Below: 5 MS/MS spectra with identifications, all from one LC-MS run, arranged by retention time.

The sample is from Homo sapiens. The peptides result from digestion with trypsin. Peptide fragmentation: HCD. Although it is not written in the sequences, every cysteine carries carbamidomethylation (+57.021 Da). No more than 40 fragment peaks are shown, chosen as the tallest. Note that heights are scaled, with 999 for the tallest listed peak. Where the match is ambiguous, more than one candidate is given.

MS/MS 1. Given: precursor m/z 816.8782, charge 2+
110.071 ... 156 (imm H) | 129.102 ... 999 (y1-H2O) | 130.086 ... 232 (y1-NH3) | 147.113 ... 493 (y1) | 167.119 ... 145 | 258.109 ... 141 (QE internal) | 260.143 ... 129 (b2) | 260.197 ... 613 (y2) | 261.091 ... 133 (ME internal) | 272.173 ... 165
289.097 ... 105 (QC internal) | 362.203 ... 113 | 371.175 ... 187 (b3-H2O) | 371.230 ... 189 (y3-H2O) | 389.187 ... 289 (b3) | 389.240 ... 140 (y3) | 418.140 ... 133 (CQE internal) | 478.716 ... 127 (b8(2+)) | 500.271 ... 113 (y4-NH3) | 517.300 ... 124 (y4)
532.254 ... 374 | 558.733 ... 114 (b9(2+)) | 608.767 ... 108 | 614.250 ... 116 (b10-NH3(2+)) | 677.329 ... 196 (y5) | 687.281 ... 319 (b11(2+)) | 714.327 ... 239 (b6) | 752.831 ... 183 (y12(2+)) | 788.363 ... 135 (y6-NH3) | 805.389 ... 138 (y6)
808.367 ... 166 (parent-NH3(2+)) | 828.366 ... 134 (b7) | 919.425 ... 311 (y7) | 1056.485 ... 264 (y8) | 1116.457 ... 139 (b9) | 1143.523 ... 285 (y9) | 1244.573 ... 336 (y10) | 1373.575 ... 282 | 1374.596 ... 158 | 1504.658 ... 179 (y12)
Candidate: KMETSHNQCQELK [almost certain, 99%]
Share of listed intensity explained: 85%; Species: Homo sapiens; Order not fixed by the main ion series: none

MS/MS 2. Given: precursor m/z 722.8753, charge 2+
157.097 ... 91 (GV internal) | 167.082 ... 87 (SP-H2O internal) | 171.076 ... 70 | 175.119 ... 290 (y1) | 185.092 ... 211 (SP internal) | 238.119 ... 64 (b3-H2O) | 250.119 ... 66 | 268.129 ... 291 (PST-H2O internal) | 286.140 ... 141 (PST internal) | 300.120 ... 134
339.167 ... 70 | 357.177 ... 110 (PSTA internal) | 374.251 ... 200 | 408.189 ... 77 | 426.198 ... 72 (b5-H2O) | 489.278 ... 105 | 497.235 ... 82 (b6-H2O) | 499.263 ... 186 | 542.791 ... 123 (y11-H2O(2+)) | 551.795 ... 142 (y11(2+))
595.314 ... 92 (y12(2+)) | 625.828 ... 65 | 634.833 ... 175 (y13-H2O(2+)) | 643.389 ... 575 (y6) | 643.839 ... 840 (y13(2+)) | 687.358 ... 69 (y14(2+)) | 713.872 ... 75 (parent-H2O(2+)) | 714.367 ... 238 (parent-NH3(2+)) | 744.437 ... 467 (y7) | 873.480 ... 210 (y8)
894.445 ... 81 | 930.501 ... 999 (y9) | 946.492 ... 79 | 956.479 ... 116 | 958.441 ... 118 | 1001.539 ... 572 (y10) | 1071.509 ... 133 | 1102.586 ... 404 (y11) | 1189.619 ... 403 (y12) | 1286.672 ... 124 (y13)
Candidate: ASPSTAGETPSGVKR [almost certain, 99%]
Share of listed intensity explained: 82%; Species: Homo sapiens; Order not fixed by the main ion series: P10-K14

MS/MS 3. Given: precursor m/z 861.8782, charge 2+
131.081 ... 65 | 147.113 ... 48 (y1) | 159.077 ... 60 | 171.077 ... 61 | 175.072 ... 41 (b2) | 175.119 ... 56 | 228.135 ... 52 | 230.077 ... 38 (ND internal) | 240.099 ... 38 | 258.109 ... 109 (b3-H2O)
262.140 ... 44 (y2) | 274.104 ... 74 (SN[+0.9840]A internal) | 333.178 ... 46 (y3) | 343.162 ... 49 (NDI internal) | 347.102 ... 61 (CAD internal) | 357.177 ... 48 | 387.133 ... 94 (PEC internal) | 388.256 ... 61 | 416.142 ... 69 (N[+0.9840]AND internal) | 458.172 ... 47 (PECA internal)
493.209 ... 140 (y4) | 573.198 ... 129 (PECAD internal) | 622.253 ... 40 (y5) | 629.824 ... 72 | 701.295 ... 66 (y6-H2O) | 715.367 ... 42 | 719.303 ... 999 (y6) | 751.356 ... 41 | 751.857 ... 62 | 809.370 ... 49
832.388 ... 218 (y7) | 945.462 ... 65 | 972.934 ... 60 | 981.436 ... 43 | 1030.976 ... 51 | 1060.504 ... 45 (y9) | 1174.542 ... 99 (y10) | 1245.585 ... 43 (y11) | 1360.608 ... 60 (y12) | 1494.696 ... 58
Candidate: SSTSN[+0.9840]ANDIIPECADK [almost certain, 99%]
Share of listed intensity explained: 72%; Species: Homo sapiens; Order not fixed by the main ion series: T3-S4, D8-I9

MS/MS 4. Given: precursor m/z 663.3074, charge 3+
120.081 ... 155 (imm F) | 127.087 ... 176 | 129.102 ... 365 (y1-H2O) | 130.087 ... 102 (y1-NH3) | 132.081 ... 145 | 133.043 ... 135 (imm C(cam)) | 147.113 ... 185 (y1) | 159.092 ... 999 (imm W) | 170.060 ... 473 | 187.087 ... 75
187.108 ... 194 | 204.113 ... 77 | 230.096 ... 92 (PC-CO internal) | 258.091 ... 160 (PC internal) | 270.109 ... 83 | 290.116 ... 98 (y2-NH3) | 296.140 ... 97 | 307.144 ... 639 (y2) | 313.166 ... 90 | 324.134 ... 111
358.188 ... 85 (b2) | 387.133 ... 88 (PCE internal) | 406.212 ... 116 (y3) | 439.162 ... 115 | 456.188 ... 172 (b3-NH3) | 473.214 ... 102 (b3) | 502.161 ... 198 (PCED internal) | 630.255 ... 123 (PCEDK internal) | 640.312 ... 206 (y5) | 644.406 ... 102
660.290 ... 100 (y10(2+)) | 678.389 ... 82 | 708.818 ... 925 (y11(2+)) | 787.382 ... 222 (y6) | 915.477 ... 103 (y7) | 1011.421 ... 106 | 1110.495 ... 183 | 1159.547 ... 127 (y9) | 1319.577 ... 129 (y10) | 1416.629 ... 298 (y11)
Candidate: [+43.0058]-WKDVPCEDKFSFVCK [almost certain, 98%]
Share of listed intensity explained: 74%; Species: Homo sapiens; Order not fixed by the main ion series: W1-K2, E7-D8, S11-F12

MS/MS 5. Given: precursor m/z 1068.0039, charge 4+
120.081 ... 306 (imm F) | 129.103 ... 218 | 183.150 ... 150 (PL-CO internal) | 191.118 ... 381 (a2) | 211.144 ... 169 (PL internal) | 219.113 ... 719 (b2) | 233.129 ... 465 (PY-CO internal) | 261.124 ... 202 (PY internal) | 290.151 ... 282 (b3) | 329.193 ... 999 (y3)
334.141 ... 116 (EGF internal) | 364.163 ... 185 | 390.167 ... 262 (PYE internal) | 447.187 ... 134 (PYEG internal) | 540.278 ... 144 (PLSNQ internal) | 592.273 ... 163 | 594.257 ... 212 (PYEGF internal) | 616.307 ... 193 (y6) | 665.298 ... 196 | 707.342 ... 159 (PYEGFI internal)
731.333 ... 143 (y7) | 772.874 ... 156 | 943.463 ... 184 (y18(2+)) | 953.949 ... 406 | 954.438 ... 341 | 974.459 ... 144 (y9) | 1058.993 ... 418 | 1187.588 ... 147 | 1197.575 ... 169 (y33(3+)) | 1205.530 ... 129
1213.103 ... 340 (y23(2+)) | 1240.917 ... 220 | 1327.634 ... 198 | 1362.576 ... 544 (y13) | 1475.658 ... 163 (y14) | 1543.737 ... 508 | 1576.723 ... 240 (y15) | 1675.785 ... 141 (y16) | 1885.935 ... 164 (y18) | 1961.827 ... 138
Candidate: FAAPYEGFICESDQTKPLSNQPIVTISADDKDDTAN[+0.9840]GPR [highly likely, 90%]
Share of listed intensity explained: 68%; Species: Homo sapiens; Order not fixed by the main ion series: F1-A2, P4-E6, G7-K16, P17-Q21, P22-I23, S27-D30, K31-D32, T34-N36, G37-R39